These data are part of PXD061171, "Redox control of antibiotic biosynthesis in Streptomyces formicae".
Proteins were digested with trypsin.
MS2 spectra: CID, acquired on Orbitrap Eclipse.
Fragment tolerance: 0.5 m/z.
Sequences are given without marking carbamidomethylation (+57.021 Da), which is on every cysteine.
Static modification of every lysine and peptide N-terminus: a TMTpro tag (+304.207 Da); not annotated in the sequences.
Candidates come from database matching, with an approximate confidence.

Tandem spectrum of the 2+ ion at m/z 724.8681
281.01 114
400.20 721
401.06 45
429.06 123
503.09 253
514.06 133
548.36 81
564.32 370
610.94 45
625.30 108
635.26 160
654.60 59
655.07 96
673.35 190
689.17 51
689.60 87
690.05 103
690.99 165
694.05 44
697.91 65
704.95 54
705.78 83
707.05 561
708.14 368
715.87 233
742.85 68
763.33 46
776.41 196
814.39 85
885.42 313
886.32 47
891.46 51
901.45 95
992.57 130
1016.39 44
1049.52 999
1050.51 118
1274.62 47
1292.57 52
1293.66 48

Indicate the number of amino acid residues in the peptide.
Length: 10 residues.

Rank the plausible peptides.
QDLDSADPQR (prob. 99%)

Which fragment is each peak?
  400.20 y3+
  673.35 y6+
  901.45 y8+
  1016.39 y9+
  548.36 b2+
  776.41 b4+
  1049.52 b7+
  1274.62 b9+
  715.87 p-H2O++
  401.06 y3+ 13C
  1050.51 b7+ 13C

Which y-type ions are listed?
y3, y6, y8 and y9.

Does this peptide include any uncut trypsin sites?
None present.